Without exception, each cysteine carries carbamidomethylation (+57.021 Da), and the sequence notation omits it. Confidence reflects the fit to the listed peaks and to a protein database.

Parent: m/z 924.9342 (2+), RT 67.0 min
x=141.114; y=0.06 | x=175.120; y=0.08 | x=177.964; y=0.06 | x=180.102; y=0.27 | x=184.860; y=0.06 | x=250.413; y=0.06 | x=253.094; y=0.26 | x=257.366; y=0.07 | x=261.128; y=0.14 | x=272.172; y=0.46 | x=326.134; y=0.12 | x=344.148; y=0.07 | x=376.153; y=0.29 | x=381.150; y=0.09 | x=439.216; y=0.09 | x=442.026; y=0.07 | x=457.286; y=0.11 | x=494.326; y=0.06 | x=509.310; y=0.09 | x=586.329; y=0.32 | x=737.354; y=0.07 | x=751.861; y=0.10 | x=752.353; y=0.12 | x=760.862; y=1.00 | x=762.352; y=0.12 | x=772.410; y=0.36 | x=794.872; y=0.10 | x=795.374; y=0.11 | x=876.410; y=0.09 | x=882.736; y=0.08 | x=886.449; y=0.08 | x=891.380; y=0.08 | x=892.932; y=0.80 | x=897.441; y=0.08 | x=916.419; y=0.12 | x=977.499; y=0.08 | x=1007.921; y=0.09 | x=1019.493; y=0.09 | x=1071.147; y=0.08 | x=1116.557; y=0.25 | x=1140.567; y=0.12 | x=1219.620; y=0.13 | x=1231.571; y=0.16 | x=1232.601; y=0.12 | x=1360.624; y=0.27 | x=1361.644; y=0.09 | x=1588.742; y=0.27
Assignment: LM[Oxidation]DLEDCALWEGKPR (prob. 99%)
Calculated mass: 1847.8546 Da
Ions assigned: y1 175.120, b2 261.128, y2 272.172, b3 376.153, y4 457.286, y5 586.329, y12++ 737.354, y6 772.410, y13++ 794.872, y13++ isotope 795.374, precursor-CH4SO++ 892.932, precursor-NH3++ 916.419, y9 1116.557, y10 1231.571, y11 1360.624, y13 1588.742

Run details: The analysed material came from Homo sapiens. Proteolytic enzyme: trypsin. Ion dissociation was performed by HCD.